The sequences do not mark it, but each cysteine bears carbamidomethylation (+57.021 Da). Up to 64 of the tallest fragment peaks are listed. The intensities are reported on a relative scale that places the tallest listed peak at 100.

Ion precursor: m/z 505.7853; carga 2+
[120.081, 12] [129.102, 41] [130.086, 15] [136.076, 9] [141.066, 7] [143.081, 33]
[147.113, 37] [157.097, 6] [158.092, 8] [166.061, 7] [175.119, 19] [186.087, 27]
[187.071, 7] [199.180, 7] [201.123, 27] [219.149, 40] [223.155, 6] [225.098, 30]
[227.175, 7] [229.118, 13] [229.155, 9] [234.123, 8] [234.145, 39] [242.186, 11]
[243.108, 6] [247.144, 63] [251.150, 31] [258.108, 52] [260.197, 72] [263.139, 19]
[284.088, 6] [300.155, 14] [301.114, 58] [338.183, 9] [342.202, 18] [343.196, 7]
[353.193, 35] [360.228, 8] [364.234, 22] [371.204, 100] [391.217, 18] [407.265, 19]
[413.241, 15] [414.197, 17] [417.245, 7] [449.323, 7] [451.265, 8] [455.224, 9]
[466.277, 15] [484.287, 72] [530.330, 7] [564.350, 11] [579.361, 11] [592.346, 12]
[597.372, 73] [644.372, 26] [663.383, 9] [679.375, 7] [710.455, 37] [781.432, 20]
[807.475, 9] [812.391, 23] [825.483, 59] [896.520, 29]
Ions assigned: 147.113 (y1 +K), 234.145 (y2 +S), 371.204 (y3 +H), 484.287 (y4 +L), 597.372 (y5 +L), 710.455 (y6 +L), 825.483 (y7 +D), 413.241 (y7 2+), 896.520 (y8 +A), 186.087 (b2 +[+43.0058]-AA), 301.114 (b3 +D), 414.197 (b4 +L), 129.102 (y1-H2O), 130.086 (y1-NH3), 353.193 (y3-H2O), 466.277 (y4-H2O), 579.361 (y5-H2O), 807.475 (y7-H2O), 158.092 (a2), 187.071 (internal AD), 199.180 (internal LL-CO), 201.123 (internal DL-CO), 223.155 (internal LH-CO), 225.098 (internal HS), 227.175 (internal LL), 229.118 (internal DL), 251.150 (internal LH), 300.155 (internal ADL), 338.183 (internal LHS), 342.202 (internal DLL), 364.234 (internal LLH), 451.265 (internal LLHS)
Suggested sequence: [+43.0058]-AADLLLHSK (almost certain)
Modified residues: carbamylation on the N-terminus; Calculated mass: 1009.5556 Da; Protein's organism: Homo sapiens; Stretches of unproven order: none

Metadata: Species: Homo sapiens. Sample details: clinical group: histologically normal; time: adult; material: monocytes; extract: basic reversed-phase peptide fractionation; method: basic reversed-phase fractionation, LTQ Orbitrap Elite; fraction: 13. Enzyme: trypsin. MS/MS fragmentation: HCD.